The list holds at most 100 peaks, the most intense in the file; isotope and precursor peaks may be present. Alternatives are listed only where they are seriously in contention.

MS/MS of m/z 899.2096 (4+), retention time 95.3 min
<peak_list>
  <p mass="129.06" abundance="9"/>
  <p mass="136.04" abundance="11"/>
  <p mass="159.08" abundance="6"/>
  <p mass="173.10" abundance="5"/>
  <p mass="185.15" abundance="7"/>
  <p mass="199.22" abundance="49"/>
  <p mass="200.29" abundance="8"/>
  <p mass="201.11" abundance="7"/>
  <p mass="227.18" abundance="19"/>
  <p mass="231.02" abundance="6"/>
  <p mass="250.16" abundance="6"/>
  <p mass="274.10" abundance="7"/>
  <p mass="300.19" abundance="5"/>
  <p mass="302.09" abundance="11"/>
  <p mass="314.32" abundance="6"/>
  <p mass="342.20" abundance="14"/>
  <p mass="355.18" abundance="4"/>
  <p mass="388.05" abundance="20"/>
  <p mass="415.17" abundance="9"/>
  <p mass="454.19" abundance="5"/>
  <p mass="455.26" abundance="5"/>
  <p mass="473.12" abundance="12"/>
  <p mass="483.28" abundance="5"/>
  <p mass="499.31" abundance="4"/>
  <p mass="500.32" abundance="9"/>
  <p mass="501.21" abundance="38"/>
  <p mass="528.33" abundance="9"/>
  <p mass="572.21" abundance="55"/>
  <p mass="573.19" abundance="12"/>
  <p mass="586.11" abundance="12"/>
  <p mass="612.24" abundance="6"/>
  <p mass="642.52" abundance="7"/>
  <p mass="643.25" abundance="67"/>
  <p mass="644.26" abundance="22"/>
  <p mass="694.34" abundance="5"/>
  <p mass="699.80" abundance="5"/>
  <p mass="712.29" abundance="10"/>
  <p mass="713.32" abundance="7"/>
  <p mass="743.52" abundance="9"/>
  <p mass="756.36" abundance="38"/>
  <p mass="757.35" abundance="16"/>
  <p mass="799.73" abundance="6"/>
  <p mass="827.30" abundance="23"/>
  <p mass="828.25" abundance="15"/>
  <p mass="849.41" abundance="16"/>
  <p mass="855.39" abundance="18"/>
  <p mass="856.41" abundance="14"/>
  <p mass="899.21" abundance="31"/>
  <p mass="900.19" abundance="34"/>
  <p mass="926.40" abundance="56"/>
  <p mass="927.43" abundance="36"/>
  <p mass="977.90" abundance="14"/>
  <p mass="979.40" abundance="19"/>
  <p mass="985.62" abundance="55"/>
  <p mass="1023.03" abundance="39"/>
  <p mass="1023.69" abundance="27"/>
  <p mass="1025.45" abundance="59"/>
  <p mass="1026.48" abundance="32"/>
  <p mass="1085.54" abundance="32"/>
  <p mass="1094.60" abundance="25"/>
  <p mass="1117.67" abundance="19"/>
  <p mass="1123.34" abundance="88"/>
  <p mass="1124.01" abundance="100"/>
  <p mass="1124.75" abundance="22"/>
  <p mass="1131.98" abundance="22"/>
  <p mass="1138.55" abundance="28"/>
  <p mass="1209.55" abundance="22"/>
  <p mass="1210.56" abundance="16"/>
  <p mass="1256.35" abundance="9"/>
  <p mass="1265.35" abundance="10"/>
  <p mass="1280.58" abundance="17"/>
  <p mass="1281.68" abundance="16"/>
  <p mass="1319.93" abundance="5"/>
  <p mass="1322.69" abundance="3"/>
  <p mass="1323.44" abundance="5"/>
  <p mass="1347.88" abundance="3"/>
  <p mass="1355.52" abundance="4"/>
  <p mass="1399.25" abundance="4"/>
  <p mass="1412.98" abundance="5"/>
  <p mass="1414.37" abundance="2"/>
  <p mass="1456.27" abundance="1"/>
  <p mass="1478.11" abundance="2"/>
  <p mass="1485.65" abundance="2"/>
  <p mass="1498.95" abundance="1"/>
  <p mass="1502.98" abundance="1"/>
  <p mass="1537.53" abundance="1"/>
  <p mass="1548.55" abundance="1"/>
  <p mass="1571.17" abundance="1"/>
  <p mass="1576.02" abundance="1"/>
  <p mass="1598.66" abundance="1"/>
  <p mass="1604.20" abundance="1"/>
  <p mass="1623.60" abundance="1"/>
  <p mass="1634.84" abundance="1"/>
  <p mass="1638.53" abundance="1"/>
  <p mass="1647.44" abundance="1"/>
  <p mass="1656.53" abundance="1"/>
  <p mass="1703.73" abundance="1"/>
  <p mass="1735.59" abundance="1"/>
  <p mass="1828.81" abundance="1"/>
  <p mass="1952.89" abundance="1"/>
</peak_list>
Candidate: LIDWLEDAESHLDSELEISNDPDKIKLQLSK - high
Modifications: none | Chemical formula: C158H253N39O56 | Error: -1.5 ppm | Explained intensity: 30% | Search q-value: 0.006 | From protein: Microtubule-actin cross-linking factor 1, isoforms 6/7 (Macf1, Q69ZZ9) | Location: 2480-2510 | Protein's organism: Mus musculus | Observed mass: 3592.809 Da | Order not fixed by the main ion series: L5-E6, S10-L12, D13-S14, E15-I18, D21-K24, I25-K31
Assignments:
129.06 → y1-H2O
159.08 → imm(W)
199.22 → a2
227.18 → b2
314.32 → a3
342.20 → b3
415.17 → y7++
500.32 → a4
528.33 → b4
643.25 → y11++
699.80 → y12++
712.29 → b12++
743.52 → y13++
855.39 → y15-H2O++
985.62 → y17++
1023.03 → y27+++
1085.54 → b9
1123.34 → y29+++
1319.93 → y23++
1355.52 → y24++
1412.98 → y25++

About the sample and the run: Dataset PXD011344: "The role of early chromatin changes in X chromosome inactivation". The material is from Mus musculus. Recorded for this sample: strain: TX1072 female embryonic stem cell line or derived clone; material: embryonic stem cell nuclear extract; extract: anti-FLAG immunoprecipitation, on-bead digest. The digest was prepared with trypsin. The fragmentation method was HCD, and the measurements were made on Orbitrap Fusion. Low-resolution MS/MS; allow 0.5 m/z on fragment masses.